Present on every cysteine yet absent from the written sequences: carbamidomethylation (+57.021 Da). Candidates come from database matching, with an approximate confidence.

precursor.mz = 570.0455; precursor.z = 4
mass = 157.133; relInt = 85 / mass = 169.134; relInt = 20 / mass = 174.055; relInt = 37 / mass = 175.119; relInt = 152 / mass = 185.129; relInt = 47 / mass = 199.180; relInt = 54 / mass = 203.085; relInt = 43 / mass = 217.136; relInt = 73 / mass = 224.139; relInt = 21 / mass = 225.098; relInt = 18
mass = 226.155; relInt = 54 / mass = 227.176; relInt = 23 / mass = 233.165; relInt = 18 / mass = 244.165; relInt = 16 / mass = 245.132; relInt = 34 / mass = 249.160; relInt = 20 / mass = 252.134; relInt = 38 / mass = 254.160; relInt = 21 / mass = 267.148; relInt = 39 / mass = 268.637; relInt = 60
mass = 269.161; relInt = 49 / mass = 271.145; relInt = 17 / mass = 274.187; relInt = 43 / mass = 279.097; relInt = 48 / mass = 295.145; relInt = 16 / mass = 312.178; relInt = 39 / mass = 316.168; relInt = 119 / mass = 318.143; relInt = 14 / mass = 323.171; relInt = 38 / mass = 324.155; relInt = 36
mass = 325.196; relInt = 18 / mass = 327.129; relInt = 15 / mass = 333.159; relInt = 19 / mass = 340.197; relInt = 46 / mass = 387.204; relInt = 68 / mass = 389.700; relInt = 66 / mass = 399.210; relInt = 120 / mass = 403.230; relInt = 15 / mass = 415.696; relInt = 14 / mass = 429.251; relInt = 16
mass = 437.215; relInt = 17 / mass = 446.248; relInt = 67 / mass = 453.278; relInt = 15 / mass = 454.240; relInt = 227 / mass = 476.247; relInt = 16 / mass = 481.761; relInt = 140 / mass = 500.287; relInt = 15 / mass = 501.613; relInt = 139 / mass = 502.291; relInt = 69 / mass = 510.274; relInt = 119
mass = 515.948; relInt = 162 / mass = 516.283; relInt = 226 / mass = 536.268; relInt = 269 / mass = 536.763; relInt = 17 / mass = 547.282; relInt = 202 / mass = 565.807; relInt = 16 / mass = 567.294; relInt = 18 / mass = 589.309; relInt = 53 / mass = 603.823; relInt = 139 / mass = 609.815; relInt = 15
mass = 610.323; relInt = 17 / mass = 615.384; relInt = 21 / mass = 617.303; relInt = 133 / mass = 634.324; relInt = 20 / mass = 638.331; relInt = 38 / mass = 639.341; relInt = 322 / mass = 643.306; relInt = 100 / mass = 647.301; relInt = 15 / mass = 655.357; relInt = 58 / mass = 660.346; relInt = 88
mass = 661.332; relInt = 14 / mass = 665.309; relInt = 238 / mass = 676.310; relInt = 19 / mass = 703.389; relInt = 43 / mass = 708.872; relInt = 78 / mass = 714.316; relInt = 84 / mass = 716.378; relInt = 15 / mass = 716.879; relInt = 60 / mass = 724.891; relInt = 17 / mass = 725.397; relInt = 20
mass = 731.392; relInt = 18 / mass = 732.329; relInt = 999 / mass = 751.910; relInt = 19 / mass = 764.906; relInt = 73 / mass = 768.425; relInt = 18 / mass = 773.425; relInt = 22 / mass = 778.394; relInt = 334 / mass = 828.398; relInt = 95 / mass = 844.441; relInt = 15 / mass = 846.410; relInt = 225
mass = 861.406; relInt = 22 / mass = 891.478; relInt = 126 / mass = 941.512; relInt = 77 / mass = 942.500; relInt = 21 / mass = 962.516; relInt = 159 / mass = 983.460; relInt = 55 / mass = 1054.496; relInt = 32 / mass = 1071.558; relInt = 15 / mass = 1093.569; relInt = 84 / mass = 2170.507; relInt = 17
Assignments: y1 +R at 175.119; y2 +H at 312.178; y3 +S at 399.210; y4 +H at 536.268; y4++ at 268.637; y5 +E at 665.309; y5++ at 333.159; y6 +L at 778.394; y6++ at 389.700; y7 +I at 891.478; y8 +A at 962.516; y8++ at 481.761; y9++ +M at 547.282; y10++ +L at 603.823; y11++ +A at 639.341; y12++ +K[Carbamyl] at 724.891; y13++ +P at 773.425; y13+++ at 515.948; b2 +RP at 254.160; b3 +A at 325.196; b4 +E at 454.240; b5 +Y at 617.303; b6 +D at 732.329; y5-H2O at 647.301; y5-H2O++ at 324.155; y12-NH3++ at 716.378; y13-NH3++ at 764.906; b4-NH3 at 437.215; b6-H2O at 714.316; b8-NH3 at 983.460; b9-NH3 at 1054.496; a5 at 589.309; internal AL-CO at 157.133; internal AL at 185.129; internal IL-CO at 199.180; internal MA at 203.085; internal LM-CO at 217.136; internal HS at 225.098; internal IL at 227.176; internal LM at 245.132; internal PK[Carbamyl] at 269.161; internal YD at 279.097; internal ALM at 316.168; internal PK[Carbamyl]A at 340.197; internal ALMA at 387.204; internal LMAI at 429.251; internal PK[Carbamyl]AL at 453.278; internal PK[Carbamyl]ALMA at 655.357; y13+++ isotope at 516.283; y12++ isotope at 725.397
Leading candidate: RPAEYDPK[Carbamyl]ALMAILEHSHR (0.99)
Modifications: carbamylation on K8
Precursor mass error: +2.0 ppm
Share of listed intensity explained: 73%
Species: Homo sapiens

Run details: Species of origin: Homo sapiens. Sample details: strain: LoVo. The protease used was trypsin. How were the ions fragmented? By HCD.